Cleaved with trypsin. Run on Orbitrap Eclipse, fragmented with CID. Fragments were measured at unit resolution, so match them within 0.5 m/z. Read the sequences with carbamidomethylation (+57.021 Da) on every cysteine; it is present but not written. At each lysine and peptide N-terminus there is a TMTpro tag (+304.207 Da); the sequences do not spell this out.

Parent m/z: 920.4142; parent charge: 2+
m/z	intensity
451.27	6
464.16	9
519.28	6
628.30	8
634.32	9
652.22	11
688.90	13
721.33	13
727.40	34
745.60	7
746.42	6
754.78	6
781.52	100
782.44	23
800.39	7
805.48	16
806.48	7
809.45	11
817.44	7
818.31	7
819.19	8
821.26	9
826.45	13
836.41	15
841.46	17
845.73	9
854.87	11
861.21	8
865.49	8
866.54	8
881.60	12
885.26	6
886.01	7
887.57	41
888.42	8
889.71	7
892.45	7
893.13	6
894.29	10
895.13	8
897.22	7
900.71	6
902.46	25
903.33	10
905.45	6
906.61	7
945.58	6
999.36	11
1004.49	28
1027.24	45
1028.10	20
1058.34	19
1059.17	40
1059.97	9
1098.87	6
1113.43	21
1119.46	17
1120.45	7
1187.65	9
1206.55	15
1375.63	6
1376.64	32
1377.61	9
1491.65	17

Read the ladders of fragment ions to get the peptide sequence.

Charge 2+ and m/z 920.4142 put the neutral mass of the precursor at 1838.814 Da.

Beginning at water plus a proton (19.018), read the y ions from the C-terminus:
y ion 464.16: +445.14 = residues not identified by this step
y ion 634.32: +170.16 = possibly A + V, or G + L/I
y ion 721.33: +87.01 = S
y ion 836.41: +115.08 = D
y ion 999.36: +162.95 = Y
y ion 1113.43: +114.07 = N
y ion 1375.63: +262.20 = possibly D + F, or D + M(+15.99), or M + M, or V + Y
Remainder from the last y ion to MH+: 464.19 = C(+57.02) with the terminal +304.21

b ladder (N-terminus first), start = proton (1.007):
b2 628.30: +627.29 = possibly C(+57.02) + Y, or H + W, after taking off the terminal +304.21
b3 727.40: +99.10 = V
b4 841.46: +114.06 = N
b5 1004.49: +163.03 = Y
b6 1119.46: +114.97 = D
b7 1206.55: +87.09 = S
b9 1376.64: +170.09 = possibly A + V, or G + L/I
b10 1491.65: +115.01 = D
From the final b ion to the whole peptide (MH+ minus water): 330.16 = residues not identified by this step

Joining the ladders at b 628.30 and y 1375.63: 163.10 = Y

That gives CYVNYDS(170.09 Da)D(330.16 Da); these steps do not settle the rest.

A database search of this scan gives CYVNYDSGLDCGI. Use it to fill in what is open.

170.09 Da is GL, whose residues add up to 170.106.
330.16 Da is C[Carbamidomethyl]GI, whose residues add up to 330.136.
Calculated mass 1838.814 Da; observed 1838.814 Da.

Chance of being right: 99%
Interpreted peaks: 727.40 b3, 1376.64 b9, 1004.49 b5, 1113.43 y10, 1491.65 b10, 841.46 b4, 1119.46 b6, 836.41 y8, 1206.55 b7, 721.33 y7, 999.36 y9, 464.16 y4, 634.32 y6, 1377.61 b9 isotope, 628.30 b2, 1120.45 b6 isotope, 1375.63 y12